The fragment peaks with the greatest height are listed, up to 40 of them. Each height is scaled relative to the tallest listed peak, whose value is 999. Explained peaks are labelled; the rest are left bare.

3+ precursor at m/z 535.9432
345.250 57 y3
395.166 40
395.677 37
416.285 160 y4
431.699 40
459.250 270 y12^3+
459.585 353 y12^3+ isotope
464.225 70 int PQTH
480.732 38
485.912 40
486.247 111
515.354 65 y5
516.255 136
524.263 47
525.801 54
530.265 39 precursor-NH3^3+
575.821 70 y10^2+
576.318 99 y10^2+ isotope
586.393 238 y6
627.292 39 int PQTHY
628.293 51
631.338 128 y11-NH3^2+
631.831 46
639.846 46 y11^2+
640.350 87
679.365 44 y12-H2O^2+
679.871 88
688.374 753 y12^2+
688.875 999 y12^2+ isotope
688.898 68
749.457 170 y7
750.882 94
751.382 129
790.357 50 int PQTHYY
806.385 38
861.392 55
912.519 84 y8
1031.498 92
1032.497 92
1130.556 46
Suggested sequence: DDPQTHYYAVAVVK 45%; else DNPQTHYYAVAVVK with an M+1 precursor 40%
Different peptides fit this precursor.
Observed mass: 1604.808 Da

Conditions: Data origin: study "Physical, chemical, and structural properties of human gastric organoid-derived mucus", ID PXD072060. Species listed for the study: Homo sapiens and Sus scrofa domesticus. Recorded for this sample: material: bioengineered gastric mucus (organoid air-liquid interface monolayer); strain: gastric organoid. Proteins were proteolysed with trypsin. Analysis was carried out on Bruker Daltonics timsTOF series.